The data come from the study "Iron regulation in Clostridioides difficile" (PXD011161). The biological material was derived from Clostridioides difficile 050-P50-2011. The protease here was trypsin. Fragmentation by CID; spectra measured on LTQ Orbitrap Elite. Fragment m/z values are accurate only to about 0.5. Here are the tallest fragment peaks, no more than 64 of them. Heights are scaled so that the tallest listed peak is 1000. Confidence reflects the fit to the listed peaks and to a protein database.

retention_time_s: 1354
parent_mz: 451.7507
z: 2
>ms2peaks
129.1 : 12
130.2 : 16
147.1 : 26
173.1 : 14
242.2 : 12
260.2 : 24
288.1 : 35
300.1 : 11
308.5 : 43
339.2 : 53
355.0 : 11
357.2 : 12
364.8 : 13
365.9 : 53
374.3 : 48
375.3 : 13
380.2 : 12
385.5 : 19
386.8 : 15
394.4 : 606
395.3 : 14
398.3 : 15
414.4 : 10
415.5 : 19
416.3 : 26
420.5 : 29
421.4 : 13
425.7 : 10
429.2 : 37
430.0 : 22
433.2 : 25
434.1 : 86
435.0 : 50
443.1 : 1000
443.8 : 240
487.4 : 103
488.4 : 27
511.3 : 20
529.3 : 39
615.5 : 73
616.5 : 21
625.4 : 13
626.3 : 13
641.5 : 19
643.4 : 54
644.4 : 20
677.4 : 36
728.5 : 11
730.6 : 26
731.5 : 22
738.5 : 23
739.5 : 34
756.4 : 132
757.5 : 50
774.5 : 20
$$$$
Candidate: N[Deamidated]GDKINIK
Confidence: very strong
Calculated monoisotopic mass: 901.4869 Da | Precursor mass error: -0.1 ppm | Share of listed intensity explained: 72% | Measured neutral mass: 901.487 Da
Marked peaks: 147.1 = y1 | 374.3 = y3 | 487.4 = y4 | 615.5 = y5 | 308.5 = y5^2 | 730.6 = y6 | 365.9 = y6^2 | 394.4 = y7^2 | 288.1 = b3 | 416.3 = b4 | 529.3 = b5 | 643.4 = b6 | 756.4 = b7 | 738.5 = b7-H2O | 739.5 = b7-NH3 | 443.1 = precursor-H2O^2 | 375.3 = y3 M+1 | 488.4 = y4 M+1 | 616.5 = y5 M+1 | 644.4 = b6 M+1 | 757.5 = b7 M+1